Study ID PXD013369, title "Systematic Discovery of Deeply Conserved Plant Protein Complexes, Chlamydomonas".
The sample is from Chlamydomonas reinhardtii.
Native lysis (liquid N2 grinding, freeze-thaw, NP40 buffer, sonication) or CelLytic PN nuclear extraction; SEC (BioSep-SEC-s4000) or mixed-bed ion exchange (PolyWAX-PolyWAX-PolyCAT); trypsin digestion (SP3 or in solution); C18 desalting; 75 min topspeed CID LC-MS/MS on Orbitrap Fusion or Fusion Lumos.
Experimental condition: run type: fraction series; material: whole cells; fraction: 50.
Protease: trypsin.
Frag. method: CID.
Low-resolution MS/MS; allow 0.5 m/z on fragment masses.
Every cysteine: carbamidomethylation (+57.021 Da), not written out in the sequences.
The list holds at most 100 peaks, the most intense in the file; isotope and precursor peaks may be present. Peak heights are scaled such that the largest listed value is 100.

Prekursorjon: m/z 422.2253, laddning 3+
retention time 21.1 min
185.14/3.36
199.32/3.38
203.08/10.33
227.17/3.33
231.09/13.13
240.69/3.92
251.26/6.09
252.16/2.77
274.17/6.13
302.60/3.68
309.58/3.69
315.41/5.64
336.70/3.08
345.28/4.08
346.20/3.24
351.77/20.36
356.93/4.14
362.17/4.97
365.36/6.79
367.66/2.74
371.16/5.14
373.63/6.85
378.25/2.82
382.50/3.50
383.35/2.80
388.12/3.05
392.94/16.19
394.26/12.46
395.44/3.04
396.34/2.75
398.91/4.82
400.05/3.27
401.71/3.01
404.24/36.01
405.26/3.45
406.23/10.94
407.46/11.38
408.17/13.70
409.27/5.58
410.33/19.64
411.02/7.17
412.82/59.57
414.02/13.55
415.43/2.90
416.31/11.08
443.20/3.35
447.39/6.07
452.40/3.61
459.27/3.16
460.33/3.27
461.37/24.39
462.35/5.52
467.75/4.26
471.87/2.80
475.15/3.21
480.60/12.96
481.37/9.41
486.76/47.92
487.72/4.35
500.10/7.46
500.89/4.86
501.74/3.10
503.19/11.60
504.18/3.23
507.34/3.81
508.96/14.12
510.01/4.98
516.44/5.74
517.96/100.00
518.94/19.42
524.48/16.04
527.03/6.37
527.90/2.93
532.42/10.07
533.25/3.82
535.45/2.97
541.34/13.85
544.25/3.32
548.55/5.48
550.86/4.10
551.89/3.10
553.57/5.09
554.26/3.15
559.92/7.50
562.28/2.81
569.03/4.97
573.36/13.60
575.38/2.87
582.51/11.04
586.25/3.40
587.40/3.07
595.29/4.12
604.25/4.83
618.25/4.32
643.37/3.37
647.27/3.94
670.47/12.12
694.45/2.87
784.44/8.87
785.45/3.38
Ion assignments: 203.08 a2 | 231.09 b2 | 392.94 y7++ | 406.23 y4 | 416.31 prec-H2O+++ | 461.37 y8++ | 480.60 b8++ | 508.96 y9-H2O++ | 517.96 y9++ | 582.51 y10++ | 618.25 b5 | 784.44 y7 | 785.45 y7 iso1
Plausible peptides:
* TELHHQLTASK (0.99)
PTMs: none
Molecular formula: C54H89N17O18
Monoisotopic mass: 1263.6571 Da
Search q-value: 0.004
Taxon: Chlamydomonas reinhardtii
Observed mass: 1263.654 Da